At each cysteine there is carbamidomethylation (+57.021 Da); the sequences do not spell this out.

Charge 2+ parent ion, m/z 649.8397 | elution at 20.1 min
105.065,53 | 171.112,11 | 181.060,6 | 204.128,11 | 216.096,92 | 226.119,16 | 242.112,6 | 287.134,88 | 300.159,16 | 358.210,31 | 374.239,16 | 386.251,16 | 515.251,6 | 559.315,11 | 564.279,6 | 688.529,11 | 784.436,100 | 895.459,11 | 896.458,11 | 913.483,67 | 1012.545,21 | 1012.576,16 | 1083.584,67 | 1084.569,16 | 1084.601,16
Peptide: SQAVEPQNAGLGK (prob. 99%)
Matched intensity: 80% | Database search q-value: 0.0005 | Precursor neutral mass: 1297.665 Da | Residues the ladder does not order: S1-Q2, P6-Q7, N8-A9, G10-L11, G12-K13
Fragment ions: {"784.436": "y8", "216.096": "b2", "287.134": "b3", "913.483": "y9", "1083.584": "y11", "1012.545": "y10", "226.119": "PQ internal", "300.159": "AVE internal", "374.239": "y4", "1084.569": "y11 13C", "1084.601": "y11 13C", "171.112": "AV internal", "204.128": "y2", "559.315": "y6", "895.459": "y9-H2O", "896.458": "y9-NH3", "515.251": "b5"}

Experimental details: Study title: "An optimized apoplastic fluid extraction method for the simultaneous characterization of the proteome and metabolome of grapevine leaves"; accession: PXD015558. Taxon: Vitis vinifera. Sample details: material: leaf apoplastic fluid; extract: apoplastic proteins, methanol/ammonium acetate precipitated, in-gel trypsin digest. The proteins were cleaved with trypsin. Instrument of acquisition: TripleTOF 6600.